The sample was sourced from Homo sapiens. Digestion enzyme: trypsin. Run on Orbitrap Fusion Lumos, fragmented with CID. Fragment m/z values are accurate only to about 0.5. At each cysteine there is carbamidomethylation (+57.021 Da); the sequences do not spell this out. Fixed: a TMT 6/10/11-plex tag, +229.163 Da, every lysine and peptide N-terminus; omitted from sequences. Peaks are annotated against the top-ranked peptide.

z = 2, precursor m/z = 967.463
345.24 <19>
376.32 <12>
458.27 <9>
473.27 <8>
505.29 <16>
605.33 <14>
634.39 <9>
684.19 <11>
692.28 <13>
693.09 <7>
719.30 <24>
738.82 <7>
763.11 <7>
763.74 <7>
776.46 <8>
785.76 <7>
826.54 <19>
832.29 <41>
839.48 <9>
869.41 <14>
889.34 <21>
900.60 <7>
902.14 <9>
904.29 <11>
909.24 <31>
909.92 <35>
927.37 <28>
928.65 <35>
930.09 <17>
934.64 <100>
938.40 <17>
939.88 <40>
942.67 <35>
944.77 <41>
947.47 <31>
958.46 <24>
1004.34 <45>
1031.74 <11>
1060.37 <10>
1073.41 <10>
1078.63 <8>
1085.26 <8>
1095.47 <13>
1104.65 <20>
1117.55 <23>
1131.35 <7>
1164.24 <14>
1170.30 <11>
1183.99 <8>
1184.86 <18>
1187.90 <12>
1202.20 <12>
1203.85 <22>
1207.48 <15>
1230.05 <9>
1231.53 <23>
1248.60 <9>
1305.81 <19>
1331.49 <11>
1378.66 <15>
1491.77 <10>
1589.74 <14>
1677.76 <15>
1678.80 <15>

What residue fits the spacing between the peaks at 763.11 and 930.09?
The residue mass of serine (S) with phosphorylation is 167.00, which matches the gap of 166.98.

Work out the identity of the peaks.
y(1)+ at 376.32; y(2)+ at 505.29; y(3)+ at 634.39; y(4)+ at 763.11; y(5)+ at 930.09; y(10)++ at 738.82; y(11)+ at 1589.74; b(1)+ at 345.24; b(2)+ at 458.27; b(3)+ at 605.33; b(4)+ at 719.30; b(5)+ at 776.46; b(6)+ at 889.34; b(7)+ at 1004.34; y(5)-H3PO4+ at 832.29; y(6)-H3PO4+ at 947.47; y(7)-H3PO4+ at 1060.37; y(8)-H3PO4+ at 1117.55; y(9)-H3PO4+ at 1231.53; y(10)-H3PO4+ at 1378.66; y(11)-H3PO4+ at 1491.77; b(8)-H3PO4+ at 1073.41; b(10)-H3PO4+ at 1331.49; precursor-H2O++ at 958.46

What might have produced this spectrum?
DLFNGLDS(ph)EEEK
Match probability: 99%

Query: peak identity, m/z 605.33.
m/z 605.33 is labelled b(3)+, which refers to the first 3 residues (DLF), charge 1+.

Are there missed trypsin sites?
None present.